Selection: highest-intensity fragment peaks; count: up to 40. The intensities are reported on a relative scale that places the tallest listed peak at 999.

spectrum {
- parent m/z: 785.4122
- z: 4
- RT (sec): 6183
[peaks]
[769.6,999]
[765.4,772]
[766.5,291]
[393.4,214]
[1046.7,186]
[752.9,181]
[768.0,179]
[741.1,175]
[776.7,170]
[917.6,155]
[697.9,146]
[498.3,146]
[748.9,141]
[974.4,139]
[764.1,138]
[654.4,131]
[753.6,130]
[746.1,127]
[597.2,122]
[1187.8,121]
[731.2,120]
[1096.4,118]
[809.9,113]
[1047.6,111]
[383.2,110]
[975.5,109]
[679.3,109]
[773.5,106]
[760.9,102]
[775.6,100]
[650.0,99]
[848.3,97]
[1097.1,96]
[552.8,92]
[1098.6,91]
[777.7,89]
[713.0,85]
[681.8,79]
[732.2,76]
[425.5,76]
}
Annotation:
| m/z | ion |
|---|---|
| 498.3 | y3 +WHR |
| 597.2 | y4 +V |
| 765.4 | y6 +PA |
| 383.2 | y6^2 |
| 552.8 | y10^2 |
| 760.9 | y14^2 |
| 1096.4 | y20^2 |
| 731.2 | y20^3 |
| 425.5 | b3^2 +(+229.16)-M(+15.99)K(+229.16)D |
| 681.8 | b8^2 |
| 746.1 | b9^2 +Q |
| 809.9 | b10^2 +Q |
| 917.6 | b12^2 +SQ |
| 974.4 | b13^2 +N |
| 1046.7 | b15^2 +SG |
| 1187.8 | b18^2 +PGQ |
| 766.5 | y6 isotope |
Rank 1: (+229.16)-M(+15.99)K(+229.16)DVPGFLQQSQNSGPGQPAVWHR - very strong, 99%
Calculated mass: 3137.6235 Da; Precursor mass error: -1.2 ppm; Matched intensity: 43%; Bonds covered: 12 of 23; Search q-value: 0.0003; Protein's organism: Homo sapiens; Precursor neutral mass: 3137.620 Da; Order not shown by the fragments: M1-D3, P5-L8, S11-Q12, P16-Q18, P19-A20, W22-R24

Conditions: Taxon: Homo sapiens. Cleaved with trypsin. Fragmentation was carried out by CID, with Orbitrap Fusion as the instrument. MS2 resolution: low (0.5 m/z tolerance).